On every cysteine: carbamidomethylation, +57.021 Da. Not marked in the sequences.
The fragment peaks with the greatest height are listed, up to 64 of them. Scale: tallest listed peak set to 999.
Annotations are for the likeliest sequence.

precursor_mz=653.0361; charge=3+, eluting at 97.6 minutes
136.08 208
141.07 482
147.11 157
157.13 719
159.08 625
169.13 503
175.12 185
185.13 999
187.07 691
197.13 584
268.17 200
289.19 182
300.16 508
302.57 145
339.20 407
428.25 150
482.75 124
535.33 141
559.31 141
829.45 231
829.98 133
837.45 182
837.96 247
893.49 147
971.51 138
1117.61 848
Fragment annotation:
- y1 +K, 147.11
- y3 +AA, 289.19
- y5 +FV, 535.33
- y5++, 268.17
- y10, 1117.61
- y10++, 559.31
- b2 +GE, 187.07
- b3 +I, 300.16
- a2, 159.08
Best hit: GEIAALTALPKDELFVAAK
Posterior probability: 0.90
PTMs: none; Precursor mass error: -3.4 ppm; Backbone bonds with an ion: 6 of 18; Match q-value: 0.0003; Order not shown by the fragments: G1-E2, A4-L9, P10-L14, F15-V16

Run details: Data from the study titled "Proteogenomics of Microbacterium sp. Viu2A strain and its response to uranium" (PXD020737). The analysed material came from Microbacterium sp. Shotgun proteomics of the bacterium Microbacterium sp. Viu2A exposed to 10 µM uranyl nitrate versus an unexposed control. Cells were sampled 30 min, 4 h and 24 h after exposure, and proteins were identified against a database derived from the strain's complete genome. The peptides result from digestion with trypsin. The peptides were measured on Q Exactive HF.